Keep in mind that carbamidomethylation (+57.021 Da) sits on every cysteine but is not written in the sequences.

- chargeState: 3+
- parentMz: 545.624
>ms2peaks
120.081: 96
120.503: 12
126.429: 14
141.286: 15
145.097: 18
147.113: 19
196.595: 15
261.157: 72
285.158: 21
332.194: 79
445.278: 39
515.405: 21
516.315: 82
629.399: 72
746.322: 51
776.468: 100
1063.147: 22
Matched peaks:
m/z 147.11: y1
m/z 261.16: y2
m/z 332.19: y3
m/z 445.28: y4
m/z 516.32: y5
m/z 629.40: y6
m/z 776.47: y7
m/z 746.32: b7
m/z 145.10: a2
m/z 120.08: Imm-F
Proposed sequence: TAMNVNDIFLAIANK
Match confidence: very strong
Mods: none
Formula: C72H119N19O22S
Calculated mass: 1633.8498 Da
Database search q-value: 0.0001
Observed mass: 1633.850 Da
Order taken from the database: T1-D7

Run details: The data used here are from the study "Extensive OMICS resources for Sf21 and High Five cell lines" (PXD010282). Species in the dataset: Spodoptera frugiperda and Trichoplusia ni. Recorded for this sample: strain: High Five; material: cells; extract: tryptic peptides, high pH reversed-phase prefractionated; method: MaxQuant Andromeda peak list, HCD FTMS. Digestion: trypsin. The software merged each recognised isotope cluster into one peak at charge 1.